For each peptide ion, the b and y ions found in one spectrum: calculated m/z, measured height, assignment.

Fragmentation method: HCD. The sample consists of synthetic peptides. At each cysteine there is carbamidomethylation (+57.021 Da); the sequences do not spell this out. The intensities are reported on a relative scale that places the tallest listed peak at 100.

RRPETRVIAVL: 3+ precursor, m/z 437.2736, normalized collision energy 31
```text
132.1019;63.6 [y1+]
231.1703;14.2 [y2+]
504.8067;27.2 [b8++]
540.3253;100.0 [b9++]
589.8594;34.7 [b10++]
```

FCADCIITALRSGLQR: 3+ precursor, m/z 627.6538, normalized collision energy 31
```text
175.1190;2.1 [y1+]
308.1064;11.4 [b2+]
379.1435;1.8 [b3+]
450.7723;1.1 [y8++]
494.1704;1.2 [b4+]
501.2962;4.5 [y9++]
557.8382;8.4 [y10++]
560.3151;0.9 [y5+]
614.3802;6.8 [y11++]
694.3956;22.4 [y12++]
751.9090;33.2 [y13++]
767.2851;0.2 [b6+]
787.4276;100.0 [y14++]
867.4429;23.9 [y15++]
```

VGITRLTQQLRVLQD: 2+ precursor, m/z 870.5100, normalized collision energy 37
```text
270.1812;25.4 [b3+]
527.3300;21.8 [b5+]
555.8351;20.5 [b10++]
633.8857;89.0 [b11++]
739.9619;30.3 [b13++]
803.9912;100.0 [b14++]
869.5203;30.6 [b8+]
871.4996;30.2 [y7+]
997.5789;40.4 [b9+]
999.5582;27.1 [y8+]
1100.6058;78.6 [y9+]
1213.6899;65.6 [y10+]
```

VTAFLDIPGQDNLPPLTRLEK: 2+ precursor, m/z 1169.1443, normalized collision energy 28
```text
201.1234;2.9 [b2+]
272.1605;3.7 [b3+]
276.1554;1.0 [y2+]
389.2395;1.3 [y3+]
419.2289;9.4 [b4+]
532.3130;8.5 [b5+]
545.3406;3.1 [y4+]
646.3882;4.4 [y5+]
647.3399;40.3 [b6+]
740.9095;1.2 [y13++]
760.4240;14.2 [b7+]
789.4359;32.1 [y14++]
845.9780;31.5 [y15++]
856.5251;6.6 [y7+]
903.4915;5.6 [y16++]
953.5778;50.5 [y8+]
960.0334;4.9 [y17++]
1033.5676;6.1 [y18++]
1042.5568;1.0 [b10+]
1066.6619;3.4 [y9+]
1069.0862;4.7 [y19++]
1096.0916;1.9 [b20++]
1119.6101;2.8 [y20++]
1157.5837;1.3 [b11+]
1180.7048;13.4 [y10+]
1271.6266;1.7 [b12+]
1295.7318;5.2 [y11+]
1384.7107;6.5 [b13+]
1423.7904;1.1 [y12+]
1480.8118;4.4 [y13+]
1577.8646;100.0 [y14+]
1690.9486;7.0 [y15+]
1805.9756;7.5 [y16+]
1919.0597;2.2 [y17+]
```

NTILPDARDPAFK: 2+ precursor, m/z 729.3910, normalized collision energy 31
```text
147.1128;15.1 [y1+]
216.0979;72.9 [b2+]
294.1812;26.6 [y2+]
329.1819;93.1 [b3+]
365.2183;4.1 [y3+]
402.7218;4.4 [y7++]
442.2660;16.1 [b4+]
460.2352;0.3 [y8++]
462.2711;99.4 [y4+]
508.7616;24.5 [y9++]
539.3188;0.3 [b5+]
547.2855;0.3 [b10++]
565.3036;19.0 [y10++]
577.2980;1.5 [y5+]
582.8040;0.9 [b11++]
621.8457;11.8 [y11++]
654.3457;0.5 [b6+]
672.3695;4.8 [y12++]
733.3992;1.9 [y6+]
804.4363;29.4 [y7+]
881.4839;1.0 [b8+]
919.4632;3.6 [y8+]
996.5109;51.0 [b9+]
1016.5160;100.0 [y9+]
1093.5636;0.3 [b10+]
1129.6000;30.7 [y10+]
1164.6007;8.0 [b11+]
1242.6841;8.6 [y11+]
1311.6692;4.7 [b12+]
```

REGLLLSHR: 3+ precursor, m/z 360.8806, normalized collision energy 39
```text
156.5926;4.5 [y2++]
175.1190;100.0 [y1+]
200.1086;3.0 [y3++]
286.1510;7.7 [b2+]
312.1779;48.0 [y2+]
343.1725;43.0 [b3+]
399.2099;52.9 [y3+]
456.2565;60.8 [b4+]
512.2939;31.1 [y4+]
569.3406;20.1 [b5+]
625.3780;4.8 [y5+]
```

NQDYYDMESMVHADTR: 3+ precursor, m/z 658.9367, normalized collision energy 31
```text
175.1190;9.6 [y1+]
243.1088;34.3 [b2+]
276.1666;100.0 [y2+]
300.1484;7.9 [y5++]
349.6826;6.6 [y6++]
358.1357;21.5 [b3+]
391.1936;9.0 [y3+]
415.2029;3.5 [y7++]
458.7189;9.3 [y8++]
462.2307;20.0 [y4+]
521.1990;2.7 [b4+]
523.2402;10.6 [y9++]
588.7604;18.7 [y10++]
599.2896;53.2 [y5+]
646.2739;39.1 [y11++]
698.3580;27.5 [y6+]
727.8056;35.5 [y12++]
809.3372;16.7 [y13++]
829.3985;15.4 [y7+]
866.8507;22.2 [y14++]
916.4305;32.6 [y8+]
1045.4731;17.3 [y9+]
1176.5135;11.3 [y10+]
1291.5405;11.7 [y11+]
```

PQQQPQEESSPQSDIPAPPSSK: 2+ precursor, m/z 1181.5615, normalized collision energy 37
```text
147.1128;1.1 [y1+]
226.1186;38.4 [b2+]
234.1448;3.3 [y2+]
321.1768;4.2 [y3+]
354.1772;24.5 [b3+]
418.2296;19.3 [y4+]
482.2358;15.6 [b4+]
515.2824;100.0 [y5+]
579.2885;1.7 [b5+]
586.3195;4.7 [y6+]
683.3723;24.2 [y7+]
707.3471;1.5 [b6+]
796.4564;5.4 [y8+]
836.3897;1.3 [b7+]
911.4833;1.1 [y9+]
965.4323;1.5 [b8+]
998.5153;1.2 [y10+]
1139.4963;1.2 [b10+]
1223.6266;4.0 [y12+]
1310.6587;1.1 [y13+]
1397.6907;1.1 [y14+]
1880.8872;0.8 [y18+]
```

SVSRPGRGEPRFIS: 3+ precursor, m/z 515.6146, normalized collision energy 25
```text
106.0499;21.0 [y1+]
187.1077;16.0 [b2+]
370.7117;14.1 [b7++]
430.2408;7.3 [b4+]
463.7438;100.0 [b9++]
481.2643;14.4 [y8++]
558.3015;20.2 [y10++]
619.3562;47.0 [y5+]
805.4203;9.5 [y7+]
```

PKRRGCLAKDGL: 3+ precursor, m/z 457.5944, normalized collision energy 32
```text
132.1019;27.3 [y1+]
189.1234;27.5 [y2+]
269.6823;2.9 [b4++]
298.1930;2.0 [b5++]
304.1503;4.2 [y3+]
378.2083;3.0 [b6++]
432.2453;4.4 [y4+]
434.7503;5.0 [b7++]
470.2689;31.3 [b8++]
503.2824;5.1 [y5+]
534.3164;95.6 [b9++]
573.3140;1.8 [y10++]
591.8298;100.0 [b10++]
616.3665;3.5 [y6+]
620.3406;61.0 [b11++]
637.3615;1.8 [y11++]
833.4186;1.4 [y8+]
939.5305;2.0 [b8+]
```

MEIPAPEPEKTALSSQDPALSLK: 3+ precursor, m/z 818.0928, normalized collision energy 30
```text
147.1128;3.1 [y1+]
260.1969;3.2 [y2+]
261.0904;100.0 [b2+]
314.7050;0.9 [y6++]
347.2289;11.4 [y3+]
374.1744;14.6 [b3+]
460.3130;3.4 [y4+]
542.2643;1.3 [b5+]
628.4028;43.9 [y6+]
729.9117;1.3 [y14++]
743.4298;7.8 [y7+]
842.9594;25.0 [y16++]
871.4883;3.5 [y8+]
956.0071;36.5 [y18++]
958.5204;9.2 [y9+]
991.5257;10.1 [y19++]
1040.0520;57.8 [y20++]
1045.5524;18.9 [y10+]
1096.5941;4.5 [y21++]
1158.6365;6.4 [y11+]
1229.6736;3.9 [y12+]
1330.7213;5.6 [y13+]
1458.8163;2.0 [y14+]
1684.9116;2.7 [y16+]
```

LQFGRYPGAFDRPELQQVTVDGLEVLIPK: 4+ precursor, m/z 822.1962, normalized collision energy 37
```text
147.1128;15.7 [y1+]
242.1499;33.3 [b2+]
244.1656;100.0 [y2+]
357.2496;19.9 [y3+]
383.2057;1.5 [b6++]
389.2183;1.6 [b3+]
470.3337;7.3 [y4+]
495.7614;1.4 [b9++]
545.6073;1.2 [b14+++]
569.2957;1.4 [b10++]
569.4021;8.0 [y5+]
583.3020;2.4 [b15+++]
602.3409;6.1 [b5+]
625.9882;3.7 [b16+++]
668.6744;3.3 [b17+++]
698.4447;8.9 [y6+]
704.8597;11.7 [b12++]
735.3798;7.4 [b19+++]
753.3860;8.7 [b13++]
765.4042;5.4 [b6+]
811.5287;2.9 [y7+]
817.9073;56.4 [b14++]
868.5502;9.0 [y8+]
874.4493;29.1 [b15++]
919.4785;1.9 [b8+]
938.4786;90.3 [b16++]
939.4837;44.2 [b25+++]
983.5771;20.2 [y9+]
990.5156;6.2 [b9+]
1002.5079;72.9 [b17++]
1052.0421;14.5 [b18++]
1082.6456;7.1 [y10+]
1102.5660;10.9 [b19++]
1137.5840;1.5 [b10+]
1152.1002;4.6 [b20++]
1183.6932;10.3 [y11+]
1209.6136;9.0 [b21++]
1238.1244;15.4 [b22++]
1252.6110;13.1 [b11+]
1282.7617;1.0 [y12+]
1294.6664;2.7 [b23++]
1359.1877;7.1 [b24++]
1408.7120;2.6 [b12+]
1408.7219;2.6 [b25++]
```

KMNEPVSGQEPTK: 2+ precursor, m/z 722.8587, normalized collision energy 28
```text
147.1128;8.5 [y1+]
248.1605;3.6 [y2+]
260.1427;11.4 [b2+]
345.2133;55.9 [y3+]
374.1856;7.0 [b3+]
471.7482;6.0 [y9++]
474.2558;6.8 [y4+]
503.2282;36.4 [b4+]
550.7557;1.8 [b10++]
593.2910;0.8 [y11++]
599.2820;2.7 [b11++]
600.2810;2.4 [b5+]
602.3144;2.0 [y5+]
649.8059;0.9 [b12++]
658.8112;5.6 [y12++]
659.3359;13.8 [y6+]
699.3494;12.1 [b6+]
746.3679;22.8 [y7+]
786.3815;5.5 [b7+]
843.4029;2.1 [b8+]
845.4363;4.9 [y8+]
942.4891;100.0 [y9+]
971.4615;5.9 [b9+]
1071.5317;11.5 [y10+]
1100.5040;28.0 [b10+]
1185.5746;32.5 [y11+]
1298.6045;5.0 [b12+]
1316.6151;26.7 [y12+]
```